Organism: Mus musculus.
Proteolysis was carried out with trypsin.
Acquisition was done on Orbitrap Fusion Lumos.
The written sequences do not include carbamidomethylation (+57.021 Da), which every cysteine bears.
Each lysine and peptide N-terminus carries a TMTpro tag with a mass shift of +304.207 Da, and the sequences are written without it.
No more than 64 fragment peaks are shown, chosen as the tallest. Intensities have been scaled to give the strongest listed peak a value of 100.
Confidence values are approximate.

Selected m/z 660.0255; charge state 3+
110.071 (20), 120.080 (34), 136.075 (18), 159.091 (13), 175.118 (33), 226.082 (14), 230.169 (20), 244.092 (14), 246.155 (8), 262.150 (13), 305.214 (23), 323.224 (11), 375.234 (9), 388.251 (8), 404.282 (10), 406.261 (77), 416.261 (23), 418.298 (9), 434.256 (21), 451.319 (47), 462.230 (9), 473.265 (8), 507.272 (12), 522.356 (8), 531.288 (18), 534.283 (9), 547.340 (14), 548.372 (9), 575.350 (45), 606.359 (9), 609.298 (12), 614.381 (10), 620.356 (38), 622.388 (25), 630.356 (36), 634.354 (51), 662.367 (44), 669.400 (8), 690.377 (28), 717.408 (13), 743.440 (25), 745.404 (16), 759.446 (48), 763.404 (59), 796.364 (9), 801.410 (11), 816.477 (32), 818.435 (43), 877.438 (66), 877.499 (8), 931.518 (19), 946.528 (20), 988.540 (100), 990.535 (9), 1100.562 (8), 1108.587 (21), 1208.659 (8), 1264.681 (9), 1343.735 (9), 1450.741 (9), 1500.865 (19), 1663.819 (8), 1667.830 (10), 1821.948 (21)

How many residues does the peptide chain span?
15 residues.

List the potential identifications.
1. TPMENIGLQDSLLSR - 99%

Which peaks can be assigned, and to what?
175.118 y1 | 262.150 y2 | 375.234 y3 | 575.350 y5 | 690.377 y6 | 818.435 y7 | 931.518 y8 | 988.540 y9 | 406.261 b1 | 634.354 b3 | 877.438 b5 | 801.410 y7-NH3 | 606.359 a3 | 226.082 int(EN-H2O) | 244.092 int(EN) | 305.214 intact tag
Likely also present: ELDTLNNEIVDLQR, 3+, precursor 659.36. Ions: 416.261 y3 | 531.288 y4 | 547.340 b2 | 630.356 y5 | 662.367 b3 | 743.440 y6 | 990.535 b6 | 1100.562 y9